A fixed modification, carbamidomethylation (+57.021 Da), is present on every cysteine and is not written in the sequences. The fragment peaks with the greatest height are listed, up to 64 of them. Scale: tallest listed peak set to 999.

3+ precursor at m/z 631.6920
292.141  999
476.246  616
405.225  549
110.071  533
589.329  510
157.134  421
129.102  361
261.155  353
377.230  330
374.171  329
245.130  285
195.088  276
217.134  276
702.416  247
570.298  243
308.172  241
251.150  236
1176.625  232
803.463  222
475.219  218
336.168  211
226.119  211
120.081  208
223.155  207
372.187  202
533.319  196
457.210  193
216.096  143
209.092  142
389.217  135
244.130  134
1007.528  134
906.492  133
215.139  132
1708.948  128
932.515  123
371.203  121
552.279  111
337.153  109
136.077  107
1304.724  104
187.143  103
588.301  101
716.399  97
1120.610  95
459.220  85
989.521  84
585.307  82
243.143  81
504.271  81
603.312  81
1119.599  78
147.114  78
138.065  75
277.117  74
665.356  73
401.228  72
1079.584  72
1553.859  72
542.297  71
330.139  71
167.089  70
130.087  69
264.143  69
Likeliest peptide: ALPGHLKPFETLLSQNK
How sure: very high
Precursor mass error: +1.2 ppm
Explained intensity: 61%
Cleavages seen: 11 of 16
From protein: glutathione transferase (GSTP1, G1U9R0)
Residues: 348-364
Taxon: Oryctolagus cuniculus
Observed mass: 1892.054 Da
Order taken from the database: A1-L2, P3-K7
Ions assigned:
  110.071 H immonium
  120.081 F immonium
  129.102 y1-H2O+
  130.087 y1-NH3+
  147.114 y1+
  157.134 a2+
  244.130 y2-NH3+
  261.155 y2+
  292.141 PGH internal
  308.172 GHL internal
  330.139 SQN internal
  371.203 y3-H2O+
  372.187 y3-NH3+
  374.171 PFE internal
  389.217 y3+
  405.225 LPGH internal
  459.220 y4-NH3+
  475.219 PFET internal
  476.246 y4+
  533.319 PGHLK internal
  588.301 PFETL internal
  589.329 y5+
  702.416 y6+
  803.463 y7+
  932.515 y8+
  1079.584 y9+
  1176.625 y10+
  1304.724 b12+
  1708.948 y15+

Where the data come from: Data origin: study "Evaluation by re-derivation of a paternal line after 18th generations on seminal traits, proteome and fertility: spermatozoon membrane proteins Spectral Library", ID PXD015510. The material is from Oryctolagus cuniculus cuniculus. Sample details: strain: paternal line R; material: spermatozoa. Protein digestion was performed with trypsin. Mass spectrometer: TripleTOF 5600.